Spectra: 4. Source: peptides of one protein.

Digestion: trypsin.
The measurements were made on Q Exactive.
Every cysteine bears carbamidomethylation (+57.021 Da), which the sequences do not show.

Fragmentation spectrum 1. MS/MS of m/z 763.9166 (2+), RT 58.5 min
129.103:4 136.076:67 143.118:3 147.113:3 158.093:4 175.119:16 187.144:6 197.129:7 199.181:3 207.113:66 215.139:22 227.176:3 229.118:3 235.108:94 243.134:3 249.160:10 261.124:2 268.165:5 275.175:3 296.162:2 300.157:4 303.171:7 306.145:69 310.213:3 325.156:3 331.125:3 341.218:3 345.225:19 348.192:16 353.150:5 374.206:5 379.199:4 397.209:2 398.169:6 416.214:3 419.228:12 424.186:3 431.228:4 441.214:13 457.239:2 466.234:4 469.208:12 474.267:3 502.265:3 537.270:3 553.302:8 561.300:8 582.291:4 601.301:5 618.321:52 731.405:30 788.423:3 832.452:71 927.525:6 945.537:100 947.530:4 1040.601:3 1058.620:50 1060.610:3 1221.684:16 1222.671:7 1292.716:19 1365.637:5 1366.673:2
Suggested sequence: AYAYILTLGSEGIR (0.99)
Fragment matches: 945.537 is y9; 235.108 is b2; 832.452 is y8; 306.145 is b3; 136.076 is imm(Y); 207.113 is a2; 618.321 is y6; 1058.620 is y10; 731.405 is y7; 215.139 is int. LT; 345.225 is y3; 1292.716 is y12; 175.119 is y1; 1221.684 is y11; 348.192 is int. AYI; 441.214 is a4; 469.208 is b4; 561.300 is y5; 197.129 is int. LT-H2O; 187.144 is int. LT-CO; 927.525 is y9-H2O; 398.169 is int. YAY; 158.093 is y1-NH3; 300.157 is int. EGI; 582.291 is b5; 474.267 is y4; 1040.601 is y10-H2O; 199.181 is int. IL-CO; 227.176 is int. IL; 331.125 is int. GSEG; 457.239 is y4-NH3

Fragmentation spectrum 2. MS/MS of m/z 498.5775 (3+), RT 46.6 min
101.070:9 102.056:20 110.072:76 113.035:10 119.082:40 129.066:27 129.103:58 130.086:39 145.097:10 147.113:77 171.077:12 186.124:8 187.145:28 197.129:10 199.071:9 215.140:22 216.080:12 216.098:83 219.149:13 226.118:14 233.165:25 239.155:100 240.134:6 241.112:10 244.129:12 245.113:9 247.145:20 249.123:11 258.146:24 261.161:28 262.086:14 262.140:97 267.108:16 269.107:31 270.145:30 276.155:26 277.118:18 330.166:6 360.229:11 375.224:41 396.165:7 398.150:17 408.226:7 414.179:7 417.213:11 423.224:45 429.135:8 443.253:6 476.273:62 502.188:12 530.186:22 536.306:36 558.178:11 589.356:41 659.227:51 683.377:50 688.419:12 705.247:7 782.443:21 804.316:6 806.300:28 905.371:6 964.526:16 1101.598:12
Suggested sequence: TCMHEFVLTLDK (0.99)
Fragment matches: 262.140 is y2; 147.113 is y1; 110.072 is imm(H); 476.273 is y4; 129.103 is y1-H2O; 659.227 is b5; 589.356 is y5; 375.224 is y3; 130.086 is y1-NH3; 806.300 is b6; 530.186 is b4; 102.056 is imm(E); 398.150 is int. MHE; 964.526 is y8; 262.086 is b2; 244.129 is y2-H2O; 502.188 is a4; 688.419 is y6; 1101.598 is y9; 360.229 is int. FVL; 558.178 is int. CMHE; 245.113 is y2-NH3; 429.135 is int. CMH; 396.165 is int. HEF-H2O; 414.179 is int. HEF; 330.166 is int. TLD; 443.253 is int. LTLD; 905.371 is b7
Apparently also in the isolation window: TNVFLFEK, 2+, precursor 499.27. Ions: 216.098 is b2; 276.155 is y2; 423.224 is y3; 536.306 is y4; 683.377 is y5; 782.443 is y6

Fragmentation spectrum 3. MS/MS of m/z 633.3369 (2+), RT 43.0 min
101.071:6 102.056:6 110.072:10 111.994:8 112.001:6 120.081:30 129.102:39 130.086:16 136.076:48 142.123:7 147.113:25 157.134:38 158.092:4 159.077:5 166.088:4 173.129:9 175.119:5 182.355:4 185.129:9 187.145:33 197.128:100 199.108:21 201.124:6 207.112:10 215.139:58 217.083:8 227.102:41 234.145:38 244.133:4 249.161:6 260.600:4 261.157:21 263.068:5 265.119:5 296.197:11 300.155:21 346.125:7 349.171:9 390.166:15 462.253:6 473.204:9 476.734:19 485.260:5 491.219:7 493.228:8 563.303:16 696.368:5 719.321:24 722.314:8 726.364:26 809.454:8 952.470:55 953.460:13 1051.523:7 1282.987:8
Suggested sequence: ITVPEYTLDSK (0.99)
Fragment matches: 197.128 is b2-H2O; 215.139 is b2; 952.470 is y8; 136.076 is imm(Y); 227.102 is int. PE; 129.102 is y1-H2O; 234.145 is y2; 187.145 is a2; 726.364 is y6; 147.113 is y1; 719.321 is int. PEYTLD; 199.108 is int. PE-CO; 476.734 is y8(2+); 130.086 is y1-NH3; 563.303 is y5; 390.166 is int. PEY; 296.197 is b3-H2O; 173.129 is int. TV-CO; 349.171 is y3; 493.228 is int. YTLD; 1051.523 is y9; 201.124 is int. TV; 102.056 is imm(E); 462.253 is y4; 265.119 is int. YT

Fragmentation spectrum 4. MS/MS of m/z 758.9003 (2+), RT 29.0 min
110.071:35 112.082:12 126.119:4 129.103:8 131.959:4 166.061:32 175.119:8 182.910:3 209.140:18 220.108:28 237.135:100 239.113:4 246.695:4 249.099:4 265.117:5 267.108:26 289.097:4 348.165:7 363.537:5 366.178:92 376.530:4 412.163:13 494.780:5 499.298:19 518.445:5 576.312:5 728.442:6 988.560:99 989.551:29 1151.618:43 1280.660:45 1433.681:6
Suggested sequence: VHEYPYTKPINR (0.99)
Fragment matches: 237.135 is b2; 988.560 is y8; 366.178 is b3; 1280.660 is y10; 1151.618 is y9; 110.071 is imm(H); 267.108 is int. HE; 499.298 is y4; 209.140 is a2; 175.119 is y1; 348.165 is b3-H2O; 728.442 is y6; 576.312 is y9(2+); 265.117 is int. YT; 494.780 is y8(2+); 239.113 is int. HE-CO; 249.099 is int. HE-H2O

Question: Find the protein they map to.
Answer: Probable glycine dehydrogenase (decarboxylating) subunit 2 (gcvP2, S6A4C1, Treponema pedis).

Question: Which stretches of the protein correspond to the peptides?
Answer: ITVPEYTLDSK (20-30), AYAYILTLGSEGIR (328-341), TCMHEFVLTLDK (370-381), VHEYPYTKPINR (451-462).

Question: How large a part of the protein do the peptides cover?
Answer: Of the 483 residues in the protein, the peptides cover 49, or 10%.